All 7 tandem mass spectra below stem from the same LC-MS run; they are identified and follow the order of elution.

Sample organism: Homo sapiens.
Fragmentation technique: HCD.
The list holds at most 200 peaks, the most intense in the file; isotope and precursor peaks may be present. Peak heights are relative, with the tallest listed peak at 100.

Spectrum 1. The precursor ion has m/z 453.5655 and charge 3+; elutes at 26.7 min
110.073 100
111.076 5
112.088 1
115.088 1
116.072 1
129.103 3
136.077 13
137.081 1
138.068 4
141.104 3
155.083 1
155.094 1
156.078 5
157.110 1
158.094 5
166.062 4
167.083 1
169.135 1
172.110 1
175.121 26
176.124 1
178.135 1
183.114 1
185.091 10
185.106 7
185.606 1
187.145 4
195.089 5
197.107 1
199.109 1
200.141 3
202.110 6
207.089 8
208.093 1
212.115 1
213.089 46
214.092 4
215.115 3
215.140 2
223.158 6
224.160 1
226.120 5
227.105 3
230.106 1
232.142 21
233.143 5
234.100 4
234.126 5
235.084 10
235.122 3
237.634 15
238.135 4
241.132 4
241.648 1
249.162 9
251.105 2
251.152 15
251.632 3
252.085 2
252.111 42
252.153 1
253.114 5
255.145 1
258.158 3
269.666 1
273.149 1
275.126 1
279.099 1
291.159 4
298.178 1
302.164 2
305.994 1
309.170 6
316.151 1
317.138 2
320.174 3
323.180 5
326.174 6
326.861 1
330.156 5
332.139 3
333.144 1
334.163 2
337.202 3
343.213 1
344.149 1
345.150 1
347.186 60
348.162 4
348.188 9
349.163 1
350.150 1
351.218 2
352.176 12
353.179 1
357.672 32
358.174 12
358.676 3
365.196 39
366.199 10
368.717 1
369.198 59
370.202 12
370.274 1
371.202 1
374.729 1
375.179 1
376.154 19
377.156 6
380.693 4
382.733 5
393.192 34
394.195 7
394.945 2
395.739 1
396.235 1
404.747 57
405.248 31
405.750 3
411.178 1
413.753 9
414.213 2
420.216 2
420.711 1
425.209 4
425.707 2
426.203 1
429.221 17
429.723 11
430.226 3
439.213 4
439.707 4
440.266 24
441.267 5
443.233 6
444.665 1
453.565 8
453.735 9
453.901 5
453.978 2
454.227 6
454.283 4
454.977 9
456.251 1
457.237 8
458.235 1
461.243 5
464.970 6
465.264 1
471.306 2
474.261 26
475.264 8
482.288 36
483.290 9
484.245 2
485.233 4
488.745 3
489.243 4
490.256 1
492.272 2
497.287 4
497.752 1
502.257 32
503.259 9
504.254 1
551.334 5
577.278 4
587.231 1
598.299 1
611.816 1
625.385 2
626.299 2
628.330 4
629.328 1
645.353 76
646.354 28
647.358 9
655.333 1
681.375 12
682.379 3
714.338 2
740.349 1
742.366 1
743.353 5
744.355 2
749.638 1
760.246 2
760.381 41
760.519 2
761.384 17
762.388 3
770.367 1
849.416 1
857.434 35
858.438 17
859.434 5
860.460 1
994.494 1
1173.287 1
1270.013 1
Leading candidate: HNLHPDYIHGR (very strong)
Monoisotopic mass: 1357.6640 Da; Species: Homo sapiens; Residues whose order the peaks leave open: H1-N2
Peaks accounted for: Imm-H (110.073), Imm-H isotope (111.076), Imm-R-NH3 (112.088), Imm-Y (136.077), Imm-Y isotope (137.081), y1-H2O (157.110), y1-NH3 (158.094), y1 (175.121), y1 isotope (176.124), y3++ (185.106), y3++ isotope (185.606), internal HG (195.089), internal PD (213.089), internal PD isotope (214.092), y2-NH3 (215.115), internal LH-CO (223.158), internal LH-CO isotope (224.160), y2 (232.142), y2 isotope (233.143), b2-H2O (234.100), b2-NH3 (235.084), internal HP (235.122), y4++ (241.648), internal DY-CO (251.105), internal LH (251.152), b4++ (251.632), b2 (252.111), b2 isotope (253.114), internal DY (279.099), y5++ (323.180), a3 (337.202), b3-H2O (347.186), b3-H2O isotope (348.188), internal HPD (350.150), y3-NH3 (352.176), y3-NH3 isotope (353.179), b6++ (357.672), b6++ isotope (358.174), b6++ 2nd isotope (358.676), b3 (365.196), b3 isotope (366.199), y3 (369.198), y3 isotope (370.202), y3 2nd isotope (371.202), internal PDY (376.154), internal PDY isotope (377.156), y6++ (380.693), y7-H2O++ (420.216), y7-NH3++ (420.711), y7++ (429.221), y7++ isotope (429.723), y7++ 2nd isotope (430.226), precursor+++ (453.565), precursor+++ isotope (453.901), y4-NH3 (465.264), a4 (474.261), a4 isotope (475.264), y4 (482.288), y4 isotope (483.290), b4-H2O (484.245), b4-NH3 (485.233), y8-H2O++ (488.745), y8-H2O++ isotope (489.243), y8++ (497.752), b4 (502.257), b4 isotope (503.259), internal PDYIH (626.299), y5-NH3 (628.330), y5-NH3 isotope (629.328), y5 (645.353), y5 isotope (646.354), y5 2nd isotope (647.358), b6 (714.338), y6-H2O (742.366), y6-NH3 (743.353), y6-NH3 isotope (744.355), y6 (760.381), y6 isotope (761.384), y6 2nd isotope (762.388), y7 (857.434), y7 isotope (858.438), y7 2nd isotope (859.434), y8 (994.494)

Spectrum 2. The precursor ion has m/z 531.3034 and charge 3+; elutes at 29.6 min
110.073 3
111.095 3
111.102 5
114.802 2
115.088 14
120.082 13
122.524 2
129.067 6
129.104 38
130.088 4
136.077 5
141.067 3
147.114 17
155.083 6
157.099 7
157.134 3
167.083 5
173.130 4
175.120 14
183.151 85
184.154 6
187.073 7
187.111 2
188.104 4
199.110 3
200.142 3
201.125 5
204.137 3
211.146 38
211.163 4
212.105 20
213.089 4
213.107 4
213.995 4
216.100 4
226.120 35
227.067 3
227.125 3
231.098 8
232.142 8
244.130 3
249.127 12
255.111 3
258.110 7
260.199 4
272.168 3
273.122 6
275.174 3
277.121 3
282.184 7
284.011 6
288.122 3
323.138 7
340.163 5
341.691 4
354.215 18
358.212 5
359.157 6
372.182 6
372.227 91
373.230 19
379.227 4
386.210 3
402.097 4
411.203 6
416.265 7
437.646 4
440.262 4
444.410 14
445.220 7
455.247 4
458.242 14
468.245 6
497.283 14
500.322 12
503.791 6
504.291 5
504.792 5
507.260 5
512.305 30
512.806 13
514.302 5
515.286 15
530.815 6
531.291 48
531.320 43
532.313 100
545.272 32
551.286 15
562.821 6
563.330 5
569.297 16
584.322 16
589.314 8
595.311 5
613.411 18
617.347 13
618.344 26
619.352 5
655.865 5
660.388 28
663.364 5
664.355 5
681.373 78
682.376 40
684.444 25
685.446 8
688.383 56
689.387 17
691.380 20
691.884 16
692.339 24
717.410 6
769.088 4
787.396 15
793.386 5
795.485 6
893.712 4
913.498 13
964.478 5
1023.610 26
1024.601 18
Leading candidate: PLAGETPNQALKPGAK (very strong)
Monoisotopic mass: 1590.8730 Da; Species: Homo sapiens; Residues whose order the peaks leave open: P1-L2, G4-E5, P7-Q9, G14-A15
Peaks accounted for: y1-H2O (129.104), y1-NH3 (130.088), y1 (147.114), a2 (183.151), a2 isotope (184.154), y2-H2O (200.142), y2-NH3 (201.125), b2 (211.146), internal PGA (226.120), internal PGA isotope (227.125), internal AGE (258.110), y3 (275.174), b3 (282.184), internal GET (288.122), internal PNQ (340.163), y4-H2O (354.215), internal AGET (359.157), y4 (372.227), y4 isotope (373.230), internal PNQA (411.203), b5 (468.245), y5 (500.322), y10-NH3++ (503.791), y10-NH3++ isotope (504.291), y10-NH3++ 2nd isotope (504.792), y10++ (512.305), y10++ isotope (512.806), b6-H2O (551.286), b6 (569.297), y6 (613.411), y12-H2O++ (618.344), y13++ (655.865), y7 (684.444), y7 isotope (685.446), y14++ (691.380), y14++ isotope (691.884), y8-NH3 (795.485), y10 (1023.610)

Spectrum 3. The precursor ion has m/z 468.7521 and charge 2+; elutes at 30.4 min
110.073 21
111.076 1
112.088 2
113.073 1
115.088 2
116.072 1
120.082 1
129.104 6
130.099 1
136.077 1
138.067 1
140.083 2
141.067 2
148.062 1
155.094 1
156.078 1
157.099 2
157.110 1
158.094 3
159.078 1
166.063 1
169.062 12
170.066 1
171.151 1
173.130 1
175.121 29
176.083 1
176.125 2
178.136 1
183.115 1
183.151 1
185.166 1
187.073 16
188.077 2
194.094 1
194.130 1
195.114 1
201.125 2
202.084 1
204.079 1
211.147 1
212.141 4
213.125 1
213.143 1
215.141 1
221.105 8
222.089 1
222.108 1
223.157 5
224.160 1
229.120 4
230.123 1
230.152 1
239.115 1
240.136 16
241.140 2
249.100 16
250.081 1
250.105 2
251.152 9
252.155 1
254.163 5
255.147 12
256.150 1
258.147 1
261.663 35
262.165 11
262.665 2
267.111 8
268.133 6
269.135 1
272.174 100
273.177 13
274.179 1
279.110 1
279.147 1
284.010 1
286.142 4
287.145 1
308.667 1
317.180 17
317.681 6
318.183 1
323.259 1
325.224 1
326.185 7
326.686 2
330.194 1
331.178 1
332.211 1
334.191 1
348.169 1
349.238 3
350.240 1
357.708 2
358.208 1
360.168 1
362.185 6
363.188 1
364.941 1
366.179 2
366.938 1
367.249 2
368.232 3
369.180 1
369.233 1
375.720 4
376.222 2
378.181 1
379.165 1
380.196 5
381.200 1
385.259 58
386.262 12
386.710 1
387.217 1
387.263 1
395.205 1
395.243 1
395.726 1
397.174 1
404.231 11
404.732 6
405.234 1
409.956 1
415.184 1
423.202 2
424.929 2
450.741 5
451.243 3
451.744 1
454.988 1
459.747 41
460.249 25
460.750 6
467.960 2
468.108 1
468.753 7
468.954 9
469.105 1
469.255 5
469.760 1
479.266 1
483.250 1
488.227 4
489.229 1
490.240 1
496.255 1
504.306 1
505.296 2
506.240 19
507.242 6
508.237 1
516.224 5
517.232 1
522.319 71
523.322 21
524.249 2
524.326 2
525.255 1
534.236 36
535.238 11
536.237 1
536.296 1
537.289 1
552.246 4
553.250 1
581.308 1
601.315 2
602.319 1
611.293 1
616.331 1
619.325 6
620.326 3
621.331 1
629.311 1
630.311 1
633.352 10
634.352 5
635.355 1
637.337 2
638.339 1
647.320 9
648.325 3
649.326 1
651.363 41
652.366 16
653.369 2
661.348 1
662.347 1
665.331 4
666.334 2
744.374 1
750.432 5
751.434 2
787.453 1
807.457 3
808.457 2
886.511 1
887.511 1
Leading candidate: EGVEHLPR (very strong)
Monoisotopic mass: 935.4825 Da; Species: Homo sapiens; Residues whose order the peaks leave open: none
Peaks accounted for: Imm-H (110.073), Imm-H isotope (111.076), Imm-R-NH3 (112.088), internal GV-CO (129.104), internal GV (157.099), y1-H2O (157.110), y1-NH3 (158.094), a2 (159.078), b2-H2O (169.062), b2-H2O isotope (170.066), y1 (175.121), y1 isotope (176.125), internal LP-CO (183.151), b2 (187.073), b2 isotope (188.077), internal VE-CO (201.125), internal LP (211.147), internal HL-CO (223.157), internal HL-CO isotope (224.160), internal VE (229.120), internal VE isotope (230.123), internal EH-CO (239.115), internal EH-H2O (249.100), internal EH-H2O isotope (250.105), internal HL (251.152), internal HL isotope (252.155), y2-H2O (254.163), y2-NH3 (255.147), y2-NH3 isotope (256.150), a3 (258.147), y4++ (261.663), y4++ isotope (262.165), y4++ 2nd isotope (262.665), internal EH (267.111), b3-H2O (268.133), b3-H2O isotope (269.135), y2 (272.174), y2 isotope (273.177), y2 2nd isotope (274.179), b3 (286.142), b3 isotope (287.145), y5-H2O++ (317.180), y5-H2O++ isotope (317.681), y5-H2O++ 2nd isotope (318.183), y5++ (326.185), y5++ isotope (326.686), internal VEH-H2O (348.169), internal EHL-H2O (362.185), internal EHL-H2O isotope (363.188), internal VEH (366.179), y3-H2O (367.249), y3-NH3 (368.232), y3-NH3 isotope (369.233), y6++ (375.720), y6++ isotope (376.222), internal EHL (380.196), internal EHL isotope (381.200), y3 (385.259), y3 isotope (386.262), y3 2nd isotope (387.263), b4-H2O (397.174), y7++ (404.231), y7++ isotope (404.732), y7++ 2nd isotope (405.234), b4 (415.184), internal GVEH (423.202), precursor-H2O++ (459.747), precursor-H2O++ isotope (460.249), precursor-H2O++ 2nd isotope (460.750), precursor++ (468.753), precursor++ isotope (469.255), precursor++ 2nd isotope (469.760), internal VEHL (479.266), y4-H2O (504.306), y4-NH3 (505.296), y4 (522.319), y4 isotope (523.322), a5 (524.249), y4 2nd isotope (524.326), a5 isotope (525.255), b5-H2O (534.236), b5-H2O isotope (535.238), b5-H2O 2nd isotope (536.237), b5 (552.246), b5 isotope (553.250), y5-H2O (633.352), y5-H2O isotope (634.352), y5-H2O 2nd isotope (635.355), a6 (637.337), a6 isotope (638.339), b6-H2O (647.320), b6-H2O isotope (648.325), b6-H2O 2nd isotope (649.326), y5 (651.363), y5 isotope (652.366), y5 2nd isotope (653.369), b6 (665.331), b6 isotope (666.334), b7-H2O (744.374), y6 (750.432), y6 isotope (751.434), y7 (807.457), y7 isotope (808.457)

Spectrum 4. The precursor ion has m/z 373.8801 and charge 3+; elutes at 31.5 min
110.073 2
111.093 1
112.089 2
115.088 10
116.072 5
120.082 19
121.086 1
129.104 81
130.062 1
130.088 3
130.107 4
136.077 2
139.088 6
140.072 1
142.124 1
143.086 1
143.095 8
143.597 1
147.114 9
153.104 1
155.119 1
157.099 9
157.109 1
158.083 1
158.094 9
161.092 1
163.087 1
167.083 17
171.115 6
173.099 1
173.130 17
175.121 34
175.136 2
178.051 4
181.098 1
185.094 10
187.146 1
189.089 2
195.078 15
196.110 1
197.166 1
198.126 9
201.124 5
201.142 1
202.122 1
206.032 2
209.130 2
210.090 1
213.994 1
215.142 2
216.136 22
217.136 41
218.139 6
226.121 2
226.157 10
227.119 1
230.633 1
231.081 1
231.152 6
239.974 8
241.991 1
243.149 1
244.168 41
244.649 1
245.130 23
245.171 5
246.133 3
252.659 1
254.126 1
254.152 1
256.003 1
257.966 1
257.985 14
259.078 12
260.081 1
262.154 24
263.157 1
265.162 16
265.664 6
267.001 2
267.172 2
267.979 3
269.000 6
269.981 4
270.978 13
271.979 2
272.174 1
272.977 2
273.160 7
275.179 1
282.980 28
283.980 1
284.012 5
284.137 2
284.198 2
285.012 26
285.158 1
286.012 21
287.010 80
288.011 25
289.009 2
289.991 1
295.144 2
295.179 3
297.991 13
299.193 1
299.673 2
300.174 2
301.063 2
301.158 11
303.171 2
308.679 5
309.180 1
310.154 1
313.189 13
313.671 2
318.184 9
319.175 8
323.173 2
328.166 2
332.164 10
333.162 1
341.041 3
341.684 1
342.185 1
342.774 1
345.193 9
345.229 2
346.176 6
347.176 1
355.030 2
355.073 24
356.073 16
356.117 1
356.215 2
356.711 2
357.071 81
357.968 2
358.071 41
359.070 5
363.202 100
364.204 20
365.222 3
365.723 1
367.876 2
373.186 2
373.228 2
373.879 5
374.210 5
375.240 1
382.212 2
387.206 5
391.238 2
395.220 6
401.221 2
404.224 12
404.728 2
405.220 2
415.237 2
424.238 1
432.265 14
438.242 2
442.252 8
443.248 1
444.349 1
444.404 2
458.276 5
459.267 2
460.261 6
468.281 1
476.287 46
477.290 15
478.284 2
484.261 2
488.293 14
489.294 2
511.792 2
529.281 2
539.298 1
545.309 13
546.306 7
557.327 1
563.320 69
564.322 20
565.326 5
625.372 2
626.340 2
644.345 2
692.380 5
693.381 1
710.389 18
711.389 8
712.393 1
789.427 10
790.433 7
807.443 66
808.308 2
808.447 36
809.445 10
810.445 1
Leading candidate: PSKPFSLTSR (very strong)
Monoisotopic mass: 1118.6084 Da; Species: Homo sapiens; Residues whose order the peaks leave open: none
Peaks accounted for: Imm-R-NH3 (112.089), Imm-F (120.082), Imm-F isotope (121.086), b3++ (157.099), y1-H2O (157.109), y1-NH3 (158.094), b2-H2O (167.083), y3-H2O++ (173.099), y1 (175.121), b2 (185.094), y2-NH3 (245.130), y2-NH3 isotope (246.133), y2 (262.154), y2 isotope (263.157), y5-H2O++ (273.160), b3-H2O (295.179), b3 (313.189), b6-H2O++ (313.671), internal PFS (332.164), y3-H2O (345.193), y3-NH3 (346.176), y3-NH3 isotope (347.176), y3 (363.202), y3 isotope (364.204), precursor-H2O+++ (367.876), internal KPF (373.228), precursor+++ (373.879), precursor+++ isotope (374.210), y7-H2O++ (395.220), y7++ (404.224), y7++ isotope (404.728), y4-H2O (458.276), y8-H2O++ (459.267), internal SKPF (460.261), y4 (476.287), y4 isotope (477.290), y9++ (511.792), b5-H2O (539.298), y5-H2O (545.309), y5 (563.320), y5 isotope (564.322), y5 2nd isotope (565.326), b6-H2O (626.340), b6 (644.345), y6-H2O (692.380), y6-H2O isotope (693.381), y6 (710.389), y6 isotope (711.389), y6 2nd isotope (712.393), y7-H2O (789.427), y7-H2O isotope (790.433), y7 (807.443), y7 isotope (808.447), y7 2nd isotope (809.445), y7 3rd isotope (810.445)

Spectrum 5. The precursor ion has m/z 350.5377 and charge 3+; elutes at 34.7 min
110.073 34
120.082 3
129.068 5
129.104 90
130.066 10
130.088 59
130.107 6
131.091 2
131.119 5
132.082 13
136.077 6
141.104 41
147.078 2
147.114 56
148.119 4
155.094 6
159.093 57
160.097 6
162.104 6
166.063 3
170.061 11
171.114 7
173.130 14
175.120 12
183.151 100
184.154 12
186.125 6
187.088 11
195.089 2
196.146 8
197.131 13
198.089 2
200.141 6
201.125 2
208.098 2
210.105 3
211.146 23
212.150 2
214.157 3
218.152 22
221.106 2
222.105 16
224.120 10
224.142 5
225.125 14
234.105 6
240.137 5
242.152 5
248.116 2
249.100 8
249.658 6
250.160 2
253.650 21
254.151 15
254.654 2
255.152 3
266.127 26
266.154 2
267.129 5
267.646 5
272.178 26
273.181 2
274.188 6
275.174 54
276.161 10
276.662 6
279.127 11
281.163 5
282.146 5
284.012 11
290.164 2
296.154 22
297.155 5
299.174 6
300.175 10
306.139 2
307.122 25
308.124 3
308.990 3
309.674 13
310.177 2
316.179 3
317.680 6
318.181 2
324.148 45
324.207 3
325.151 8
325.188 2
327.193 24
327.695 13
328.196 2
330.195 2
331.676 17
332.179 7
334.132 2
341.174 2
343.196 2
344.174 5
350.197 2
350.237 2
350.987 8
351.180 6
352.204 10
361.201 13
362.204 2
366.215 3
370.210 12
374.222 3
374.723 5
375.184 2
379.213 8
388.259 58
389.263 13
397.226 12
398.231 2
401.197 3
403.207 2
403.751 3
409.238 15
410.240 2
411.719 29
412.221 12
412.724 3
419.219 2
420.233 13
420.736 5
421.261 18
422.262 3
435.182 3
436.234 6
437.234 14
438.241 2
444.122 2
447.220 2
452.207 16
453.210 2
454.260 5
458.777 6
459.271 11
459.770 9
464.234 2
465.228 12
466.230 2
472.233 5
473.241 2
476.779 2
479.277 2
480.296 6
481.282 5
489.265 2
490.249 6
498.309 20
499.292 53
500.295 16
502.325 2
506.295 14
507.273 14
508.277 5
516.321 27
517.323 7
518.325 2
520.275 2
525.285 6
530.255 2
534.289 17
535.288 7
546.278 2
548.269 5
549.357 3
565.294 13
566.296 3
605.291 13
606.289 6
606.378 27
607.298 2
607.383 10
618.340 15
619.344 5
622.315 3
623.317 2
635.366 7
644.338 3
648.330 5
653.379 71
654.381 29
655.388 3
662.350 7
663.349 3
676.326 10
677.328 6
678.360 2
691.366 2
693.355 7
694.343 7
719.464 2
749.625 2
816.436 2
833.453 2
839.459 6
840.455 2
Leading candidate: PLWHQLGAK (very strong)
Monoisotopic mass: 1048.5818 Da; Species: Homo sapiens; Residues whose order the peaks leave open: none
Peaks accounted for: Imm-H (110.073), internal GA (129.068), y1-H2O (129.104), y1-NH3 (130.088), y1-H2O isotope (130.107), y1-NH3 isotope (131.091), y1 (147.114), y1 isotope (148.119), Imm-W (159.093), Imm-W isotope (160.097), internal LG (171.114), a2 (183.151), a2 isotope (184.154), y2-H2O (200.141), y2-NH3 (201.125), b2 (211.146), b2 isotope (212.150), internal QL-CO (214.157), y2 (218.152), internal QL (242.152), internal HQ (266.127), internal HQ isotope (267.129), b4++ (267.646), internal LW-CO (272.178), internal LW-CO isotope (273.181), y3 (275.174), internal WH-CO (296.154), internal WH-CO isotope (297.155), internal QLG (299.174), internal LW (300.175), internal WH (324.148), internal WH isotope (325.151), y6++ (327.193), y6++ isotope (327.695), y6++ 2nd isotope (328.196), b5++ (331.676), b5++ isotope (332.179), internal QLGA (370.210), b3-H2O (379.213), y4 (388.259), y4 isotope (389.263), b3 (397.226), b3 isotope (398.231), y7-NH3++ (411.719), y7-NH3++ isotope (412.221), y7-NH3++ 2nd isotope (412.724), y7++ (420.233), y7++ isotope (420.736), internal HQLG (436.234), internal LWH (437.234), internal LWH isotope (438.241), internal WHQ (452.207), internal WHQ isotope (453.210), y8++ (476.779), y5-NH3 (499.292), y5-NH3 isotope (500.295), a4 (506.295), y5 (516.321), y5 isotope (517.323), y5 2nd isotope (518.325), b4 (534.289), b4 isotope (535.288), internal LWHQ (565.294), internal LWHQ isotope (566.296), b5-H2O (644.338), y6 (653.379), y6 isotope (654.381), y6 2nd isotope (655.388), b5 (662.350), b5 isotope (663.349), y7 (839.459), y7 isotope (840.455)

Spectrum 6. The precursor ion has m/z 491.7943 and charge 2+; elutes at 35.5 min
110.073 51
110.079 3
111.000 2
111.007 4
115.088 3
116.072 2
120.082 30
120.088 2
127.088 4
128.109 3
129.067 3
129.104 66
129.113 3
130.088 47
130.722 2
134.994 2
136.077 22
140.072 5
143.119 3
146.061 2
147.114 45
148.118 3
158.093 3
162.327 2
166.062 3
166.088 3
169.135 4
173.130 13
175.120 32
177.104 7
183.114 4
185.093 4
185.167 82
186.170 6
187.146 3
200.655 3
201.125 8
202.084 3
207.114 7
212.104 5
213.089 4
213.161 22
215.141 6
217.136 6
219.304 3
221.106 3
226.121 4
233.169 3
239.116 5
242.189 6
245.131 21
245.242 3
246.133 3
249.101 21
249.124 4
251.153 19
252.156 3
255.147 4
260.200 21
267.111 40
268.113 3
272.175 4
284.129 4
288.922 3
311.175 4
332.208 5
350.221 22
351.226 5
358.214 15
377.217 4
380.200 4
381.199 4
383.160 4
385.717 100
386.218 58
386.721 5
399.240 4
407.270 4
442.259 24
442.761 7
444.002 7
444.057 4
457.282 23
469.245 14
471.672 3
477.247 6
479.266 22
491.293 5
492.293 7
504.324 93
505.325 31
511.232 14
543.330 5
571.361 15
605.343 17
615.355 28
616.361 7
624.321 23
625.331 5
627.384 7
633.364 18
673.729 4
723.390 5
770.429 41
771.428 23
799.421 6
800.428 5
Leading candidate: VLHEPFLK (very strong)
Monoisotopic mass: 981.5648 Da; Species: Homo sapiens; Residues whose order the peaks leave open: none
Peaks accounted for: Imm-H (110.073), Imm-F (120.082), y1-H2O (129.104), y1-NH3 (130.088), y1 (147.114), y1 isotope (148.118), a2 (185.167), a2 isotope (186.170), b2 (213.161), internal PF-CO (217.136), internal HE-CO (239.116), y2-H2O (242.189), internal PF (245.131), internal PF isotope (246.133), internal HE-H2O (249.101), internal LH (251.153), internal LH isotope (252.156), y2 (260.200), internal HE (267.111), internal HE isotope (268.113), b3-H2O (332.208), b3 (350.221), b3 isotope (351.226), internal PFL (358.214), y6++ (385.717), y6++ isotope (386.218), y6++ 2nd isotope (386.721), y3 (407.270), y7++ (442.259), y7++ isotope (442.761), internal LHEP (477.247), b4 (479.266), y4 (504.324), y4 isotope (505.325), internal HEPF (511.232), y5-H2O (615.355), y5-H2O isotope (616.361), y5 (633.364), b6 (723.390), y6 (770.429), y6 isotope (771.428)

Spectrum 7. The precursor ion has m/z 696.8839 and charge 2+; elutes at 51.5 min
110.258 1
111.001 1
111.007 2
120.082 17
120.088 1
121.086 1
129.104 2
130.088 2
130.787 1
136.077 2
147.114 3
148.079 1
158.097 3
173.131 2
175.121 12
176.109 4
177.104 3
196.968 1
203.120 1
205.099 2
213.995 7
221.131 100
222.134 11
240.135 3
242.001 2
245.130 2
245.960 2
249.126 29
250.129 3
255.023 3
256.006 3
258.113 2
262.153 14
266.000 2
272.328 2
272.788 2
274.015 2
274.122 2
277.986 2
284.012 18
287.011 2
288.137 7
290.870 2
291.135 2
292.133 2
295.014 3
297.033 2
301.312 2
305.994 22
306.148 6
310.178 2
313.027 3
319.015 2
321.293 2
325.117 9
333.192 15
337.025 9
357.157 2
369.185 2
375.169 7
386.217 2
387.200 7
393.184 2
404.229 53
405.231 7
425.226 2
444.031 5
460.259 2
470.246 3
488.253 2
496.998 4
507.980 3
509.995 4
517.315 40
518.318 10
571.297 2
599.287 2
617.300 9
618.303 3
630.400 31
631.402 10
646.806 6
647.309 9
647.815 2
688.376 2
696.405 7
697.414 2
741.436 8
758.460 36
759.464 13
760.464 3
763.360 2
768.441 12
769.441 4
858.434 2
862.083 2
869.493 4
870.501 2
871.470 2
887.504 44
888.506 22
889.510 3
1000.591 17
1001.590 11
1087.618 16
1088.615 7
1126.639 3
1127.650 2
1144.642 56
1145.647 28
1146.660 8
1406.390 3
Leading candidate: TFGSLEQLIAASR (very strong)
Monoisotopic mass: 1391.7409 Da; Species: Homo sapiens; Residues whose order the peaks leave open: T1-F2
Peaks accounted for: Imm-F (120.082), Imm-F isotope (121.086), y1 (175.121), internal FG-CO (177.104), internal FG (205.099), a2 (221.131), a2 isotope (222.134), y2-NH3 (245.130), b2 (249.126), b2 isotope (250.129), internal EQ (258.113), y2 (262.153), internal FGS-H2O (274.122), b3-H2O (288.137), internal FGS (292.133), b3 (306.148), y3 (333.192), b4-H2O (375.169), y4-H2O (386.217), y4-NH3 (387.200), b4 (393.184), y4 (404.229), y4 isotope (405.231), b5-H2O (488.253), y5 (517.315), y5 isotope (518.318), b6-H2O (617.300), b6-H2O isotope (618.303), y6 (630.400), y6 isotope (631.402), precursor-NH3++ (688.376), y7-NH3 (741.436), y7 (758.460), y7 isotope (759.464), y7 2nd isotope (760.464), y8-H2O (869.493), y8-H2O isotope (870.501), y8 (887.504), y8 isotope (888.506), y8 2nd isotope (889.510), y9 (1000.591), y9 isotope (1001.590), y10 (1087.618), y10 isotope (1088.615), y11-H2O (1126.639), y11-H2O isotope (1127.650), y11 (1144.642), y11 isotope (1145.647), y11 2nd isotope (1146.660)